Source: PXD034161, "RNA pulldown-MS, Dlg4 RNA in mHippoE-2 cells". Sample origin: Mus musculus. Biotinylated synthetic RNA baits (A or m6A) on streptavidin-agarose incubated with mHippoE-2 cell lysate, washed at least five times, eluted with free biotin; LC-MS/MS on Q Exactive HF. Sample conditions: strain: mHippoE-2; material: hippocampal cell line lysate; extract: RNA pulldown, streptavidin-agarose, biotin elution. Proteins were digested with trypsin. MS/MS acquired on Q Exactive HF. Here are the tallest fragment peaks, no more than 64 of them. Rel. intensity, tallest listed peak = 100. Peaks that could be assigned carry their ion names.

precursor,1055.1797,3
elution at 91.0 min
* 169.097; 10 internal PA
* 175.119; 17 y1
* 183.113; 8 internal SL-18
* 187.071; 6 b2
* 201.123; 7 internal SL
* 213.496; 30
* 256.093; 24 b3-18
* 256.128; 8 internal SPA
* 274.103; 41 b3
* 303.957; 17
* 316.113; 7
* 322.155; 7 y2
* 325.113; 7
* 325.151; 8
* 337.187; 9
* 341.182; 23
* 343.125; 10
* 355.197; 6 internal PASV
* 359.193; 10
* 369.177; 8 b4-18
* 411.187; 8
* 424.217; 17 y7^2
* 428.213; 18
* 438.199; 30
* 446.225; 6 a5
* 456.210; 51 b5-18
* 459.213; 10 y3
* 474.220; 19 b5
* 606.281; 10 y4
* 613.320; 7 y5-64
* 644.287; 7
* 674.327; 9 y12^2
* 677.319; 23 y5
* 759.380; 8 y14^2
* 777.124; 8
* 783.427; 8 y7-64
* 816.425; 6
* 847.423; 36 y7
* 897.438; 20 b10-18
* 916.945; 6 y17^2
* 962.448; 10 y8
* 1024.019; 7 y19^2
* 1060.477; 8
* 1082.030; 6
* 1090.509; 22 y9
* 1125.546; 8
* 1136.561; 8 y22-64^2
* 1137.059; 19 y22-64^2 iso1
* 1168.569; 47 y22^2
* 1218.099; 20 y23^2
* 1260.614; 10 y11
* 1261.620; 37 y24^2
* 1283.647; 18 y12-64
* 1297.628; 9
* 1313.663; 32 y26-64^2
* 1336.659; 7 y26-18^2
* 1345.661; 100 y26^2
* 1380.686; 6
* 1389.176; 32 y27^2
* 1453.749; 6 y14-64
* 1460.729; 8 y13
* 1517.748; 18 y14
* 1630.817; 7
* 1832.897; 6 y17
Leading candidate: EGSLSPASVSSDTLSDLGISGLQDGLAFHM(ox)R (very high)
Modifications: oxidation on M30
Chemical formula: C133H215N37O50S
Theoretical neutral mass: 3162.5139 Da
Precursor error: +1.1 ppm
Share of listed intensity explained: 76%
Bond coverage: 21 of 30
Organism: Mus musculus
Order not fixed by the main ion series: E1-G2, P6-A7, S10-D12, T13-L14, S15-L17, G21-L22, G25-L26